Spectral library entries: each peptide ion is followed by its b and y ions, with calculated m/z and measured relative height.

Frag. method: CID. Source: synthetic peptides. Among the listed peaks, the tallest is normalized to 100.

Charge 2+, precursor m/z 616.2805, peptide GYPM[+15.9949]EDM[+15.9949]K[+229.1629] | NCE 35
<peaks>
376.276(1) = y1
506.238(100) = y6++
523.311(1) = y2
594.223(1) = b5
638.338(1) = y3
767.381(1) = y4
</peaks>

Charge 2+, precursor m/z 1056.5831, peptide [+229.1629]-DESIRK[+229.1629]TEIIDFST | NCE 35
<peaks>
345.197(2) = b1
474.240(1) = b2
644.885(1) = b7++
695.361(2) = y6
709.406(15) = b8++
765.948(6) = b9++
819.967(2) = y12++
822.490(7) = b10++
830.457(3) = b5
880.004(100) = b11++
884.488(17) = y13++
953.538(6) = b12++
997.054(5) = b13++
1282.709(1) = y9
1767.969(1) = y13
</peaks>

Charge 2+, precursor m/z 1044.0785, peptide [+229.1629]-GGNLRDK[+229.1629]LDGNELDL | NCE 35
<peaks>
600.367(1) = b7++
656.909(4) = b8++
714.422(68) = b9++
727.441(2) = b5
742.933(1) = b10++
799.954(6) = b11++
842.468(23) = b6
864.476(15) = b12++
900.986(2) = y14++
921.018(10) = b13++
978.531(100) = b14++
1245.689(13) = y9
1427.837(4) = b9
</peaks>

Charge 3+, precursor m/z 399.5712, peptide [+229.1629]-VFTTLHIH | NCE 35
<peaks>
156.077(36) = y1
203.614(36) = y3++
260.156(45) = y4++
269.161(41) = y2
310.679(50) = y5++
329.239(36) = b1
361.203(18) = y6++
406.220(73) = y3
464.776(77) = b6++
476.307(77) = b2
519.304(100) = y4
521.318(45) = b7++
577.355(55) = b3
620.352(50) = y5
678.402(64) = b4
721.399(5) = y6
791.486(18) = b5
</peaks>

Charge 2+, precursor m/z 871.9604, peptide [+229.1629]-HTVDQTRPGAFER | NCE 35
<peaks>
367.229(7) = b1
451.230(1) = y3
468.277(5) = b2
522.267(3) = y4
531.278(6) = y9++
534.293(2) = b7++
567.345(5) = b3
588.791(1) = y10++
638.326(4) = y11++
676.341(27) = y6
682.372(100) = b4
688.849(4) = y12++
720.383(3) = b11++
784.905(42) = b12++
810.431(8) = b5
832.442(15) = y7
911.478(2) = b6
933.490(2) = y8
1061.549(47) = y9
1067.579(16) = b7
1176.576(2) = y10
1221.654(2) = b9
1275.644(1) = y11
1292.691(1) = b10
1376.692(1) = y12
1568.802(18) = b12
</peaks>

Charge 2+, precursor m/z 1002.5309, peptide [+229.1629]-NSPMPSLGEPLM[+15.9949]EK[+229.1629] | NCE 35
<peaks>
344.213(14) = b1
376.276(29) = y1
431.245(43) = b2
659.338(71) = b4
843.423(29) = b6
862.491(71) = y5
956.507(43) = b7
1048.555(29) = y7
1142.571(100) = b9
1345.724(57) = y10
1352.708(14) = b11
1573.817(29) = y12
</peaks>

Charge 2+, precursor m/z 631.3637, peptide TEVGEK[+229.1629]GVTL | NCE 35
<peaks>
231.098(11) = b2
233.150(21) = y2
330.166(5) = b3
332.218(2) = y3
387.187(3) = b4
389.239(3) = y4
437.248(5) = b6++
438.274(3) = y6++
465.758(15) = b7++
466.784(9) = y7++
515.293(100) = b8++
516.230(62) = b5
565.816(95) = b9++
580.840(2) = y9++
746.497(13) = y5
873.488(22) = b6
875.540(7) = y6
930.509(5) = b7
932.561(26) = y7
1029.578(49) = b8
1031.630(15) = y8
</peaks>

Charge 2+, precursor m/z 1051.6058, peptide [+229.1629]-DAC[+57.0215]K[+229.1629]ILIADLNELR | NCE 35
<peaks>
345.197(3) = b1
416.234(1) = b2
531.289(1) = y4
576.265(1) = b3
636.891(4) = b7++
644.373(51) = y5
672.410(2) = b8++
729.923(11) = b9++
759.400(8) = y6
763.977(2) = y11++
786.465(2) = b10++
830.437(11) = y7
843.992(8) = y12++
879.511(100) = y13++
908.008(10) = b12++
933.523(14) = b4
943.521(8) = y8
964.550(8) = b13++
1056.605(4) = y9
1159.691(14) = b6
1169.689(7) = y10
1272.775(14) = b7
1343.812(5) = b8
1458.839(40) = b9
1526.947(1) = y11
1571.923(1) = b10
1685.966(1) = b11
1686.977(2) = y12
1758.015(3) = y13
1815.009(5) = b12
1928.093(5) = b13
</peaks>

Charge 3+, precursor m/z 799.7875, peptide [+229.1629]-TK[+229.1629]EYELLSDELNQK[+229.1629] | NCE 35
<peaks>
331.218(2) = b1
344.742(1) = b2++
376.276(17) = y1
409.263(10) = b3++
488.269(1) = y6++
490.794(7) = b4++
504.334(14) = y2
555.316(45) = b5++
588.327(1) = y8++
611.858(47) = b6++
618.377(42) = y3
668.400(75) = b7++
688.476(1) = b2
709.390(1) = y10++
711.916(29) = b8++
731.461(25) = y4
769.429(100) = b9++
790.922(2) = y11++
817.518(3) = b3
833.951(95) = b10++
860.504(23) = y5
890.493(48) = b11++
947.514(31) = b12++
975.531(16) = y6
980.582(3) = b4
1011.543(14) = b13++
1034.072(2) = y13++
1062.563(36) = y7
1109.624(7) = b5
1175.647(9) = y8
1222.708(5) = b6
1288.731(5) = y9
1335.792(4) = b7
1417.774(1) = y10
1422.824(2) = b8
1537.851(2) = b9
1580.837(2) = y11
1666.894(1) = b10
</peaks>

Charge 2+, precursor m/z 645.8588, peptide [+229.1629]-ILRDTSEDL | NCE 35
<peaks>
343.254(2) = b1
364.237(11) = b4++
414.761(2) = b5++
456.338(2) = b2
458.277(4) = b6++
522.798(16) = b7++
564.251(1) = y5
580.311(100) = b8++
727.466(3) = b4
835.379(1) = y7
948.463(4) = y8
1044.589(1) = b7
</peaks>

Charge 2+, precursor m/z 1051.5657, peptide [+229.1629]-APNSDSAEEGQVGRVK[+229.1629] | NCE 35
<peaks>
301.207(8) = b1
376.276(3) = y1
475.344(6) = y2
512.303(3) = b3
551.333(3) = y8++
599.335(2) = b4
615.854(2) = y9++
631.445(2) = y3
651.372(2) = y10++
688.467(12) = y4
694.888(35) = y11++
714.362(72) = b5
752.402(1) = y12++
787.535(8) = y5
795.918(2) = y13++
801.394(5) = b6
814.397(14) = b14++
852.939(1) = y14++
863.932(11) = b15++
872.431(12) = b7
901.466(100) = y15++
915.594(4) = y6
972.615(54) = y7
1001.474(24) = b8
1101.658(23) = y8
1130.516(29) = b9
1187.538(3) = b10
1230.700(7) = y9
1301.737(8) = y10
1315.596(6) = b11
1388.770(93) = y11
1414.665(6) = b12
1471.686(1) = b13
1503.797(6) = y12
1590.828(4) = y13
1627.787(3) = b14
1704.871(2) = y14
1726.856(4) = b15
1801.924(51) = y15
</peaks>

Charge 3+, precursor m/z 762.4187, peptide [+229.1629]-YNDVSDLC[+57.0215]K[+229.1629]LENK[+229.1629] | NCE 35
<peaks>
376.276(10) = y1
393.234(4) = b1
490.319(14) = y2
507.276(4) = b2
545.355(7) = y5++
619.361(12) = y3
622.303(47) = b3
625.371(9) = y6++
681.913(100) = y7++
721.372(6) = b4
732.445(24) = y4
739.426(11) = y8++
777.405(12) = b9++
782.942(6) = y9++
808.404(3) = b5
832.476(65) = y10++
833.947(17) = b10++
889.990(6) = y11++
898.469(22) = b11++
923.431(38) = b6
947.011(16) = y12++
955.490(15) = b12++
1036.515(6) = b7
1089.703(2) = y5
1196.546(2) = b8
1249.734(1) = y6
</peaks>

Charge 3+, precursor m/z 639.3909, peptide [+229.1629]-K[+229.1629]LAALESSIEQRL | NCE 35
<peaks>
294.218(11) = b1++
350.760(24) = b2++
386.278(46) = b3++
416.262(46) = y3
416.730(13) = y7++
421.797(52) = b4++
478.339(46) = b5++
542.860(87) = b6++
545.304(13) = y4
573.312(15) = y10++
586.376(41) = b7++
587.428(9) = b1
629.892(22) = b8++
658.388(7) = y5
686.434(17) = b9++
745.420(11) = y6
750.956(100) = b10++
771.549(4) = b3
814.985(9) = b11++
832.452(35) = y7
842.586(7) = b4
955.670(2) = b5
961.495(22) = y8
1074.579(11) = y9
1084.713(2) = b6
1145.616(9) = y10
1216.653(4) = y11
</peaks>

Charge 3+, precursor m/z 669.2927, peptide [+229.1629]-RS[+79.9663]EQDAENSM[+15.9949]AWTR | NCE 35
<peaks>
193.639(1) = b1++
231.627(1) = y3++
267.145(2) = y4++
276.167(3) = y2
277.138(4) = b2++
340.663(1) = y5++
341.660(4) = b3++
384.179(3) = y6++
386.271(3) = b1
405.689(19) = b4++
441.200(2) = y7++
462.246(11) = y3
463.203(72) = b5++
498.721(24) = b6++
505.722(5) = y8++
533.283(10) = y4
541.240(6) = y9++
553.270(2) = b2
563.242(33) = b7++
598.754(6) = y10++
620.264(100) = b8++
662.783(3) = y11++
680.318(5) = y5
682.312(3) = b3
727.304(2) = y12++
737.298(5) = b10++
767.350(10) = y6
772.816(4) = b11++
810.371(3) = b4
865.856(5) = b12++
881.393(16) = y7
916.380(4) = b13++
925.398(10) = b5
1010.436(8) = y8
1081.473(18) = y9
1125.478(1) = b7
1196.500(2) = y10
1324.559(1) = y11
</peaks>